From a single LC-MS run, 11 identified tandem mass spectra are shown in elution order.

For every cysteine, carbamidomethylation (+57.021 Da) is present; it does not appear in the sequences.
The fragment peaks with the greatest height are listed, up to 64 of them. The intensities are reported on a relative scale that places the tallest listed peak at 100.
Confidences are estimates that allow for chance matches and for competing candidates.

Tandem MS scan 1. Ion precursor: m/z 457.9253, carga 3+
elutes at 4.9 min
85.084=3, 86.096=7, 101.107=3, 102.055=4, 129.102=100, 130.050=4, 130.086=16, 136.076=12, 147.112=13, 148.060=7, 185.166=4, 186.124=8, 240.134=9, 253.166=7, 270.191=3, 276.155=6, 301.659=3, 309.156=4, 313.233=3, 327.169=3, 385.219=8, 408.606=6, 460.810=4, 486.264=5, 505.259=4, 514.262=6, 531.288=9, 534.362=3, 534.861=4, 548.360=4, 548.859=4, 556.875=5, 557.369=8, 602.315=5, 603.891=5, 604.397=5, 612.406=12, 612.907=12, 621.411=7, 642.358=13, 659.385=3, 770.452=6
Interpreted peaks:
148.060 y1
276.155 y2
505.259 y4
602.315 y5
301.659 y5++
270.191 b2
385.219 b3
514.262 b4
642.358 b5
770.452 b6
130.050 y1-H2O
253.166 b2-NH3
486.264 a4
86.096 L/I immonium
101.107 K immonium
102.055 E immonium
Potential peptides: {"IRDEKKPTQKE": "near certain, 99%"}
Mods: none; Explained intensity: 25%

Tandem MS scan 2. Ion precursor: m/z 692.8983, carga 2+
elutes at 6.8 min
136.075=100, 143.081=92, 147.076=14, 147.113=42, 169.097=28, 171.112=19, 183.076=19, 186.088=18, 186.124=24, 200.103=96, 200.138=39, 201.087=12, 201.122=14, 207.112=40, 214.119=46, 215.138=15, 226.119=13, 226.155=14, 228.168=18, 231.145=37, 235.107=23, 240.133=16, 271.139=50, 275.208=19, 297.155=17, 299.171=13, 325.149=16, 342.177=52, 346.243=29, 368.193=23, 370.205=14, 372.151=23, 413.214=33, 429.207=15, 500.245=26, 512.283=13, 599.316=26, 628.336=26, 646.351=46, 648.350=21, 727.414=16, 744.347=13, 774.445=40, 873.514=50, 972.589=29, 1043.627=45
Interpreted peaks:
147.076 y1
873.514 y8
972.589 y9
1043.627 y10
143.081 b2
271.139 b3
342.177 b4
413.214 b5
512.283 b6
325.149 b4-NH3
370.205 internal-QAAV
Potential peptides: {"AAQAAVAVVRLTSQ": "very likely, 85%", "AAQAAVVAVRLTSQ": "long shot, 5%"}
Mods: none; Explained intensity: 29%

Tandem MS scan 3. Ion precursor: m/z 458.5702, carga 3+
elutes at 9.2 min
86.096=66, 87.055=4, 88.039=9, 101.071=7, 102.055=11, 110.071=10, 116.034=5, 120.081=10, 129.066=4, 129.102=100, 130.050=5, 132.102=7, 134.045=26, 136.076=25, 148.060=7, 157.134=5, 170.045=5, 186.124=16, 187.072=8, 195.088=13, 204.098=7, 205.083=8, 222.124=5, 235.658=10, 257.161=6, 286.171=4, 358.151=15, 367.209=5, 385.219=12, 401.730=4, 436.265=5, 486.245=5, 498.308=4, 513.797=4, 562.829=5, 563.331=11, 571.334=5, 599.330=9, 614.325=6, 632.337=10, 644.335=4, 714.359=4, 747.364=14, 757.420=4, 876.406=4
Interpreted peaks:
134.045 y1
205.083 y2
632.337 y6
747.364 y7
876.406 y8
129.066 b2
257.161 b3
385.219 b4
498.308 b5
116.034 y1-H2O
187.072 y2-H2O
614.325 y6-H2O
486.245 y9-H2O++
120.081 b3-H2O++
367.209 b4-H2O
101.071 a2
86.096 L/I immonium
88.039 D immonium
102.055 E immonium
Potential peptides: {"AGKQLEDGRTLAD": "near certain, 99%"}
Mods: none; Explained intensity: 43%

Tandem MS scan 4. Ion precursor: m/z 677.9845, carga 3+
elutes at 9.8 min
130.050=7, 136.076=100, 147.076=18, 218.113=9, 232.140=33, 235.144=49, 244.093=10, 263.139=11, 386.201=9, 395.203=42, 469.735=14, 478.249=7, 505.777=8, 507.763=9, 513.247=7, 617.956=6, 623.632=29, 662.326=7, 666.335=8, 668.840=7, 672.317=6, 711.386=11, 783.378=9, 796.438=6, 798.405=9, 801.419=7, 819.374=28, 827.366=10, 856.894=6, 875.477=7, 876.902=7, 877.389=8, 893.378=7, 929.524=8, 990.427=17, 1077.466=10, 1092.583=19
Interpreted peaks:
395.203 y3
893.378 y7
990.427 y8
1077.466 y9
263.139 b2
662.326 b5
478.249 b7++
819.374 b13++
876.902 y14-NH3++
469.735 b7-NH3++
513.247 b8-NH3++
235.144 a2
672.317 parent-NH3+++
244.093 internal-EN
136.076 Y immonium
Potential peptides: {"VYRENHRSPGYYDGRY": "very likely, 90%"}
Mods: none; Explained intensity: 57%

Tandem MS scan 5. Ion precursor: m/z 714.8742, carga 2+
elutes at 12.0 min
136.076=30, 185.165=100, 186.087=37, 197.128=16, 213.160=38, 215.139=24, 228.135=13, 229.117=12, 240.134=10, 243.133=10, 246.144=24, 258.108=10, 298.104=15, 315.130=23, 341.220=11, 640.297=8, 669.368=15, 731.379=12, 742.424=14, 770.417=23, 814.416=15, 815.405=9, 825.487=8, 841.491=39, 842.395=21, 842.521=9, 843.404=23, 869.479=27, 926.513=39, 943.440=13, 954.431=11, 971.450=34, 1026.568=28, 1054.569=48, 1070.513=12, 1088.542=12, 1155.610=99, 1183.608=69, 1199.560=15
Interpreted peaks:
246.144 y2
1088.542 y10
213.160 b2
341.220 b3
669.368 b6
770.417 b7
869.479 b8
926.513 b9
1054.569 b10
1183.608 b11
228.135 y2-H2O
229.117 y2-NH3
1070.513 y10-H2O
1199.560 y11-NH3
185.165 a2
742.424 a7
841.491 a8
1026.568 a10
1155.610 a11
186.087 internal-QG
215.139 internal-EI-CO
243.133 internal-EI
258.108 internal-QE
315.130 internal-GQE
Potential peptides: {"IVQGRDTVGQEIN": "near certain, 99%"}
Mods: none; Explained intensity: 76%

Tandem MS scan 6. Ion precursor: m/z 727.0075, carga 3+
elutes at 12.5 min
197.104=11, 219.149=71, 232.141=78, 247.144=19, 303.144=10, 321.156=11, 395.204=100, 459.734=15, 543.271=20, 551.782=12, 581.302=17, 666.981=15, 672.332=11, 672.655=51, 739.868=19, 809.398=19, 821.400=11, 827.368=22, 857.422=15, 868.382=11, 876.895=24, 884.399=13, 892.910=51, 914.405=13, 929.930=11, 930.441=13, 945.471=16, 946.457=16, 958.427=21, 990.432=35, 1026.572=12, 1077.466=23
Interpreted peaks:
395.204 y3
990.432 y8
1077.466 y9
247.144 b2
809.398 b6
946.457 b7
551.782 b8++
672.332 b11++
892.910 b14++
321.156 y2-NH3
876.895 y14-NH3++
958.427 y15-NH3++
543.271 b8-NH3++
884.399 b14-NH3++
219.149 a2
Potential peptides: {"FVYRENHRSPGYYDGRY": "very likely, 90%"}
Mods: none; Explained intensity: 57%

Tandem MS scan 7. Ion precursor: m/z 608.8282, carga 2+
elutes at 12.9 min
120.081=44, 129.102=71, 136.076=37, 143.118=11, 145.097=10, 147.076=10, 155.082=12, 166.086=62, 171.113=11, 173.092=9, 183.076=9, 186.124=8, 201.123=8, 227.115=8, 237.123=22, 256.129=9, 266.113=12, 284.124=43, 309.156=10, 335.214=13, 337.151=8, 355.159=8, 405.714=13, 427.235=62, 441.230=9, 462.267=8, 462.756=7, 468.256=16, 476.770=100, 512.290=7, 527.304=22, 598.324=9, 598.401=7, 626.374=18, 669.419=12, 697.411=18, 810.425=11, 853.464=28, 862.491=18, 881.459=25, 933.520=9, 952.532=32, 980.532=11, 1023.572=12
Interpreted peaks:
166.086 y1
237.123 y2
862.491 y8
933.520 y9
183.076 b2
284.124 b3
355.159 b4
810.425 b8
405.714 b8++
881.459 b9
441.230 b9++
980.532 b10
266.113 b3-H2O
337.151 b4-H2O
155.082 a2
256.129 a3
853.464 a9
952.532 a10
120.081 F immonium
Potential peptides: {"(-17.03)-QATAGKRNAVAF": "very likely, 90%"}
Mods: cyclisation to pyroglutamate on the N-terminus; Explained intensity: 43%

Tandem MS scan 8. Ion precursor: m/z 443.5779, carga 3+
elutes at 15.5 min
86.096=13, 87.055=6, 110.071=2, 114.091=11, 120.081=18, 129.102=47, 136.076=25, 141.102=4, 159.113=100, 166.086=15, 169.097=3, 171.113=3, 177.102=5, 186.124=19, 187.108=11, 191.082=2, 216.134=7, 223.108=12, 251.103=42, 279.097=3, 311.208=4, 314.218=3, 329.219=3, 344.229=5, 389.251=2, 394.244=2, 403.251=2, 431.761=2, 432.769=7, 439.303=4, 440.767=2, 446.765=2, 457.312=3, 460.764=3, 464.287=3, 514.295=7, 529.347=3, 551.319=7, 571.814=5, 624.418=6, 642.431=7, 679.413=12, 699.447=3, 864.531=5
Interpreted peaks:
166.086 y1
223.108 y2
464.287 y4
551.319 y5
679.413 y6
864.531 y8
432.769 y8++
514.295 y9++
571.814 y10++
187.108 b2
169.097 b2-H2O
159.113 a2
171.113 internal-LG
186.124 internal-GK
216.134 internal-KS
251.103 internal-DY-CO
279.097 internal-DY
311.208 internal-SKL-H2O
314.218 internal-GKK
329.219 internal-SKL
344.229 internal-KKS
457.312 internal-KSKL
86.096 L/I immonium
120.081 F immonium
136.076 Y immonium
Potential peptides: {"SVDYGKKSKLGF": "near certain, 99%"}
Mods: none; Explained intensity: 74%

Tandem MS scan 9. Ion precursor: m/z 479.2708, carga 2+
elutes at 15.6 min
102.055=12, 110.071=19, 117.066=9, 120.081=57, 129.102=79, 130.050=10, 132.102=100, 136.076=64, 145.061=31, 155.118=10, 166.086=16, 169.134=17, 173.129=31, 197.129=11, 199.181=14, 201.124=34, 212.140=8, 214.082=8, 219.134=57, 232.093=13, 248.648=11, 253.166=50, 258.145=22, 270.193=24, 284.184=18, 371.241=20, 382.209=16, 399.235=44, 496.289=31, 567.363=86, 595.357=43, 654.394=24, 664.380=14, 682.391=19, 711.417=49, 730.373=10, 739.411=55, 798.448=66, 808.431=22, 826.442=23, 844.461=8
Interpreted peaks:
132.102 y1
219.134 y2
844.461 y8
270.193 b2
399.235 b3
496.289 b4
248.648 b4++
595.357 b5
682.391 b6
739.411 b7
826.442 b8
201.124 y2-H2O
258.145 y3-H2O
253.166 b2-NH3
382.209 b3-NH3
664.380 b6-H2O
808.431 b8-H2O
371.241 a3
567.363 a5
654.394 a6
711.417 a7
798.448 a8
117.066 internal-SG-CO
145.061 internal-SG
169.134 internal-PV-CO
197.129 internal-PV
214.082 internal-SGS-H2O
232.093 internal-SGS
102.055 E immonium
Potential peptides: {"IREPVSGSL": "near certain, 99%"}
Mods: none; Explained intensity: 73%

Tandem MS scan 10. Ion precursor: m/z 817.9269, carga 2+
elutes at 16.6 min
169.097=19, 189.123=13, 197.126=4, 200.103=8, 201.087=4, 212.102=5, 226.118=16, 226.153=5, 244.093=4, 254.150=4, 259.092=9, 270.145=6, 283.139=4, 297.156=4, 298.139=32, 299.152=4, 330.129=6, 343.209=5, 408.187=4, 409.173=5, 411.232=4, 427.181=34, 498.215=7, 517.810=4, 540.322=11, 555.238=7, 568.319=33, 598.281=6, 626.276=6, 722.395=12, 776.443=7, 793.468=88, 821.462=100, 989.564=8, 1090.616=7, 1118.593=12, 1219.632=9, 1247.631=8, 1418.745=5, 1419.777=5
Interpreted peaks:
189.123 y2
343.209 b3
568.319 b5
722.395 b7
821.462 b8
411.232 b8++
1118.593 b11
1247.631 b12
540.322 a5
793.468 a8
200.103 internal-AGA
254.150 internal-PGV
283.139 internal-QPG
298.139 internal-PAE
330.129 internal-AEE
427.181 internal-PAEE
555.238 internal-PAEEAG
Potential peptides: {"RVSPQPGVPAEEAGAAV": "near certain, 99%"}
Mods: none; Explained intensity: 71%

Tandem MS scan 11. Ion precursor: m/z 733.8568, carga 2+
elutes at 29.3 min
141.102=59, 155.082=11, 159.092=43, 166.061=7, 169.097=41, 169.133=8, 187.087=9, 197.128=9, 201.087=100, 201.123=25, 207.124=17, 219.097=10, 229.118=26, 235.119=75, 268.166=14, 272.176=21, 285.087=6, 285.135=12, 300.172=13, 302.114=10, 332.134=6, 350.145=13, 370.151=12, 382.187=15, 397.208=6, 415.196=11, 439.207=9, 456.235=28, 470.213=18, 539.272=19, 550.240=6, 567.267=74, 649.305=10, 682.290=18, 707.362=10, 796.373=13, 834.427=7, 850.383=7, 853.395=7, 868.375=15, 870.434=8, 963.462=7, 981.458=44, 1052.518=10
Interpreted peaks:
219.097 y2
1052.518 y10
300.172 b2
415.196 b3
649.305 b5
796.373 b6
853.395 b7
981.458 b8
201.087 y2-H2O
963.462 b8-H2O
272.176 a2
268.166 internal-PAV
350.145 internal-DPH
382.187 internal-PHF
397.208 internal-PAVE
439.207 internal-PHFG
470.213 internal-HFGQ
567.267 internal-PHFGQ
159.092 W immonium
Potential peptides: {"IWDPHFGQPAVEA": "near certain, 99%"}
Mods: none; Explained intensity: 49%

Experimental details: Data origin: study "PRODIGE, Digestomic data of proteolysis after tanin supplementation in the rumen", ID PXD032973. Sample: Medicago x varia. Peptides from in vitro digestion extracted as in published meat-digestion protocol; identification by high-resolution LC-MS/MS (LTQ Orbitrap Velos, Q Exactive HF), label-free quantitation of peptidomic and proteomic data. These peptides were analyzed without prior protease digestion.